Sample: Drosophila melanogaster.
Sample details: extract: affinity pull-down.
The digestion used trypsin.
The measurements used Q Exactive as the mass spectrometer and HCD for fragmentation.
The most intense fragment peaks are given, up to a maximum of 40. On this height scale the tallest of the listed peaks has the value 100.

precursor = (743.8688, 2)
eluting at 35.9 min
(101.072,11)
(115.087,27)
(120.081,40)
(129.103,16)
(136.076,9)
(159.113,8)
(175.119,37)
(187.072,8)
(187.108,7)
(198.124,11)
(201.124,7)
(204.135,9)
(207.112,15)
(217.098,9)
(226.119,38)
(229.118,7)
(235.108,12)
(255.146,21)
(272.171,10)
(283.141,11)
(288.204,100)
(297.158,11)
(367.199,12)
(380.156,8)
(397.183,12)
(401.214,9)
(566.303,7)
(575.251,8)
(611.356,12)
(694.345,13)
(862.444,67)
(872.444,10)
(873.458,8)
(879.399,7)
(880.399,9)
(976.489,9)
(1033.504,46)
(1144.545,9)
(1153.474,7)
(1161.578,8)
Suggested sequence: IDPQGNPAQYDIR [near certain]
Elemental formula: C64H99N19O22
Theoretical neutral mass: 1485.7212 Da
Precursor error: +1.2 ppm
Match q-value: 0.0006
Protein: mitogen-activated protein kinase kinase (lic, Q9U983)
Protein's organism: Drosophila melanogaster
Precursor neutral mass: 1485.723 Da
Peak labels:
101.072 imm Q
136.076 imm Y
175.119 y(1)
198.124 internal PQ-CO
201.124 a(2)
226.119 internal PQ
229.118 b(2)
283.141 internal PQG
288.204 y(2)
297.158 internal PAQ
397.183 internal PQGN
566.303 y(4)
575.251 internal PAQYD
694.345 y(5)
862.444 y(7)
976.489 y(8)
1033.504 y(9)
1144.545 y(10)-NH3
1161.578 y(10)